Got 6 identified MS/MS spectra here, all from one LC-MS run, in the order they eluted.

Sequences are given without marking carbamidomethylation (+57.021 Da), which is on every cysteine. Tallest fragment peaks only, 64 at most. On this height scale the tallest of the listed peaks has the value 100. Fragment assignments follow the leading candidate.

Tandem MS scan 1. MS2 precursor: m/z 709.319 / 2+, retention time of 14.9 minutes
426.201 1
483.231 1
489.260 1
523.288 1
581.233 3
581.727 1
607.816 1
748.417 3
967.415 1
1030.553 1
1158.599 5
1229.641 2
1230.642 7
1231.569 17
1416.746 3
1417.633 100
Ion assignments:
y6^2: 426.201
y10: 1231.569
b9: 967.415
precursor: 1417.633
Sequences that fit:
1) GEPPADREDFER [high]
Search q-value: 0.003
Neutral mass: 1416.623 Da

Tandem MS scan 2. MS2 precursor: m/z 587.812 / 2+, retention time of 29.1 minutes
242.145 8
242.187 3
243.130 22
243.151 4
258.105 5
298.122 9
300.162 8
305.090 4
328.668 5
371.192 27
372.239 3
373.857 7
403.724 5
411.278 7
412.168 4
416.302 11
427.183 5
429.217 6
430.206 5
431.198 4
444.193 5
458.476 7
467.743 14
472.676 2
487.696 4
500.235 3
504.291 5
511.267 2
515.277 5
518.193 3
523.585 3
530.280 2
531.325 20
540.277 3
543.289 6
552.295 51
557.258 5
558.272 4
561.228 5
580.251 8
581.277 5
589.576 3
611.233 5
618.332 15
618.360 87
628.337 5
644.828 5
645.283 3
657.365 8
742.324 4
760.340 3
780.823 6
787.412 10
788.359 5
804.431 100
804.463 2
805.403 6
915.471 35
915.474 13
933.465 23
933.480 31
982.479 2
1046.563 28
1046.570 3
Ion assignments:
y3: 416.302
y4: 531.325
y5: 618.360
y6: 804.431
y7: 933.480
y8: 1046.563
y9^2: 552.295
b4: 371.192
y6-17: 787.412
y7-18: 915.471
y8-17^2: 515.277
y9-18^2: 543.289
internal LK: 242.187
Sequences that fit:
1) AGLEWSDLKR [very high]
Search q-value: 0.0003
Neutral mass: 1173.609 Da

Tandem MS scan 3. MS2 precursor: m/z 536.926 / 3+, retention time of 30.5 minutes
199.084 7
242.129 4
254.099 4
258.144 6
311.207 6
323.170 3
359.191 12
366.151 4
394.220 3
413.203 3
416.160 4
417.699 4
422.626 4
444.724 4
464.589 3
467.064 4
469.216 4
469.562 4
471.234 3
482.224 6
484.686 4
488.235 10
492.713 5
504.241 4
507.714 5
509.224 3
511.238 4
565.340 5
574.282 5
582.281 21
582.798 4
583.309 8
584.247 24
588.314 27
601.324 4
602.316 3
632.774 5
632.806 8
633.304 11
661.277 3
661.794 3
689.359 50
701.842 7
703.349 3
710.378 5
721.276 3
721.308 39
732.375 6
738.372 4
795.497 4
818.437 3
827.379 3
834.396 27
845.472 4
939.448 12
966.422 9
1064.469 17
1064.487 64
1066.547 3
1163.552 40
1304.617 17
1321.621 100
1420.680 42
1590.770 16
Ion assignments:
y3: 469.216
y4: 584.247
y5: 721.308
y6: 834.396
y6^2: 417.699
y7^2: 482.224
y8: 1064.487
y9: 1163.552
y9^2: 582.281
y10^2: 632.806
y11: 1321.621
y12: 1420.680
y11-17: 1304.617
y12-18^2: 701.842
internal TVG: 258.144
internal TVGT: 359.191
y10^2 isotope: 633.304
Sequences that fit:
1) STVGTVTEIHDYMR [very high]
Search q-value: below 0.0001
Neutral mass: 1607.756 Da

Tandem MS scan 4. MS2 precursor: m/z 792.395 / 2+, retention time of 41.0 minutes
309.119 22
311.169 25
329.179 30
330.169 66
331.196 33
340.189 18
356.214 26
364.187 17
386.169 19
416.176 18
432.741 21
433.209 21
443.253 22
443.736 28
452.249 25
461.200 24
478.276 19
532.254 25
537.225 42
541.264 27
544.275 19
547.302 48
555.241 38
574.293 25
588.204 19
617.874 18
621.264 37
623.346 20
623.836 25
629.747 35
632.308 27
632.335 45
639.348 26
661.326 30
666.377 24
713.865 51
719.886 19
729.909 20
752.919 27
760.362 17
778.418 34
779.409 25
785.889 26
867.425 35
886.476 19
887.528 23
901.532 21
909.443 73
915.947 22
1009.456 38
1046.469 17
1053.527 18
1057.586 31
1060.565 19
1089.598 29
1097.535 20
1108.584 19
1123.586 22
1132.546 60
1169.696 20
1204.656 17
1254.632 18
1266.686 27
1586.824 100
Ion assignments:
y3: 331.196
y8: 778.418
y9: 909.443
y11: 1123.586
y12: 1254.632
b3: 330.169
b4: 461.200
b5: 574.293
Sequences that fit:
1) IESMITMGGYGLPSK [high]
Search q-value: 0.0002
Neutral mass: 1582.775 Da

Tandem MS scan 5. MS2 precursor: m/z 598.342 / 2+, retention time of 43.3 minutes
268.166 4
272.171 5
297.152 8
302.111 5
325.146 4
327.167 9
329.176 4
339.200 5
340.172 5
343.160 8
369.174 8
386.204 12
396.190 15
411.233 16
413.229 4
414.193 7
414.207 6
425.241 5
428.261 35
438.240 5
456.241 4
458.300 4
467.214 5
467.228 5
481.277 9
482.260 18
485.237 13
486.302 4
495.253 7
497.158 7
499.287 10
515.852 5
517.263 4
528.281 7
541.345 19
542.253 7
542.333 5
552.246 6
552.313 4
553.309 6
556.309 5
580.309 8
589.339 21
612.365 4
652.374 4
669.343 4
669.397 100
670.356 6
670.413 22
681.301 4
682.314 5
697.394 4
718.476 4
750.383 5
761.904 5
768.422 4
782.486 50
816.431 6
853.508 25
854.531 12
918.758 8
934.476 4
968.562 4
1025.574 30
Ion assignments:
y4: 428.261
y5: 541.345
y7: 669.397
y8: 782.486
y10: 968.562
y11: 1025.574
b4: 343.160
b5: 414.193
b9: 768.422
y4-17: 411.233
y7-17: 652.374
b4-18: 325.146
b5-18: 396.190
b7-18: 580.309
a5: 386.204
precursor-18^2: 589.339
internal GLP: 268.166
internal AGLP: 339.200
Sequences that fit:
1) GLGDALAGLPGVR [very high]
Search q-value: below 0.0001
Neutral mass: 1194.669 Da

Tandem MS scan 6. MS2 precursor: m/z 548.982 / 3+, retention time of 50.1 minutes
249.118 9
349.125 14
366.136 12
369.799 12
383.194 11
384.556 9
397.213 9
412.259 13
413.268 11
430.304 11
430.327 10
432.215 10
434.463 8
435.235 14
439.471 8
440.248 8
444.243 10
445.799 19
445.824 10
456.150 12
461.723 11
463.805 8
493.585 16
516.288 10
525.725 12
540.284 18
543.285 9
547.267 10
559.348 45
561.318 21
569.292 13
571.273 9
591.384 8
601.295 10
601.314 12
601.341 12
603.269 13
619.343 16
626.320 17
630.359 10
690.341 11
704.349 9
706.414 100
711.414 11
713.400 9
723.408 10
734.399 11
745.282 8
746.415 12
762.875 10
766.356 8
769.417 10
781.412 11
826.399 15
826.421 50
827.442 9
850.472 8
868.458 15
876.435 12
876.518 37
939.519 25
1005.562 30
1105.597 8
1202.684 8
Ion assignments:
y4: 430.304
y5: 559.348
y6: 706.414
y8: 876.518
y9: 1005.562
y11^2: 601.341
b4: 444.243
b7: 769.417
b8: 826.421
b9: 939.519
y4-17: 413.268
internal PVEG: 383.194
internal DKPV: 440.248
Sequences that fit:
1) SLDKPVEGIFELVAK [high]
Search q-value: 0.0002
Neutral mass: 1643.924 Da

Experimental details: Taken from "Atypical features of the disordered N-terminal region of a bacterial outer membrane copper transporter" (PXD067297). Species sampled: Caulobacter vibrioides NA1000. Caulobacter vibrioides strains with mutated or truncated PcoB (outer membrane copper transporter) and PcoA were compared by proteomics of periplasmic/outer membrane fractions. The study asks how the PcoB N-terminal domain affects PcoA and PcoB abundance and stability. Recorded for this sample: strain: NA1000; medium: PYE. Digestion enzyme: trypsin. MS instrument: timsTOF Pro.